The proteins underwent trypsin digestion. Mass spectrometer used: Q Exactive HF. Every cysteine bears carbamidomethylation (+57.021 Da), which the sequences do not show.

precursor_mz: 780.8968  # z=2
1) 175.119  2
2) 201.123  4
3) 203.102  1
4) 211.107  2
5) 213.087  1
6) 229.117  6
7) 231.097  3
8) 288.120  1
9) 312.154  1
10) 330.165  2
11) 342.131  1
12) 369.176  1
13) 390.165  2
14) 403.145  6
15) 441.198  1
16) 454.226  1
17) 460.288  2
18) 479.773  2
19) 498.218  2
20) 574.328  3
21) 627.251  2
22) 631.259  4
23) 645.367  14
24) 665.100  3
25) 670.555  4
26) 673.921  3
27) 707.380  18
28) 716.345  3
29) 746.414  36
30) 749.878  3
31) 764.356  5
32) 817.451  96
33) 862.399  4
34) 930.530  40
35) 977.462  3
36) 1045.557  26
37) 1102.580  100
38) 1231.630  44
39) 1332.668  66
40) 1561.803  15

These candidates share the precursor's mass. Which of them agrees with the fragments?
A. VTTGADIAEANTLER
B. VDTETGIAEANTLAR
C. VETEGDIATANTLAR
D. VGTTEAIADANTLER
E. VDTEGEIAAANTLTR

The answer is C, VETEGDIATANTLAR.

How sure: 0.99
Explained peaks: 175.119: y1, 460.288: y4, 574.328: y5, 645.367: y6, 746.414: y7, 817.451: y8, 930.530: y9, 1045.557: y10, 1102.580: y11, 1231.630: y12, 1332.668: y13, 229.117: b2, 330.165: b3, 631.259: b6, 211.107: b2-H2O, 312.154: b3-H2O, 441.198: b4-H2O, 498.218: b5-H2O, 201.123: a2, 203.102: int(ET-CO), 213.087: int(ET-H2O), 231.097: int(ET), 288.120: int(TEG), 403.145: int(TEGD)